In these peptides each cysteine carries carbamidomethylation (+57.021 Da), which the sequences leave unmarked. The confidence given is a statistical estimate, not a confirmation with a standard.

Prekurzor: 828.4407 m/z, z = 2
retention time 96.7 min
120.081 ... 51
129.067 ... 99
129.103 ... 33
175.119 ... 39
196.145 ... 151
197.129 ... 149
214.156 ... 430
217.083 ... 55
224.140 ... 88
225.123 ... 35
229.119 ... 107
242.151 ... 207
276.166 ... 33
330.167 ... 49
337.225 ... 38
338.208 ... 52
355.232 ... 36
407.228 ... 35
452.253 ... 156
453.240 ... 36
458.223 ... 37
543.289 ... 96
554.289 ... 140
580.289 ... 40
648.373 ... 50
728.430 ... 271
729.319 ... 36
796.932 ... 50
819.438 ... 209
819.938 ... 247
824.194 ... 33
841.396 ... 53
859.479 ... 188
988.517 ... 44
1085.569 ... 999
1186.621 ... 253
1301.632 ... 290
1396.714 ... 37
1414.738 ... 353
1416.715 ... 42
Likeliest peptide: QILDTPEMPLEITR (secure, 99%)
PTMs: none
Share of listed intensity explained: 84%
Bond coverage: 9 of 13
Order taken from the database: Q1-I2, P9-I12
Peak annotations: 175.119 y1, 276.166 y2, 728.430 y6, 859.479 y7, 988.517 y8, 1085.569 y9, 543.289 y9++, 1186.621 y10, 1301.632 y11, 1414.738 y12, 242.151 b2, 355.232 b3, 1396.714 y12-H2O, 224.140 b2-H2O, 225.123 b2-NH3, 337.225 b3-H2O, 338.208 b3-NH3, 452.253 b4-H2O, 453.240 b4-NH3, 554.289 b5-NH3, 214.156 a2, 819.438 parent-H2O++, 819.938 parent-NH3++, 217.083 internal DT, 229.119 internal LD, 330.167 internal LDT

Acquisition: The specimen is from Homo sapiens. Sample details: treatment: SP1 motif DNA; method: label-free; reduction/alkylation: TCEP and MMTS. Digestion: trypsin. These are HCD spectra.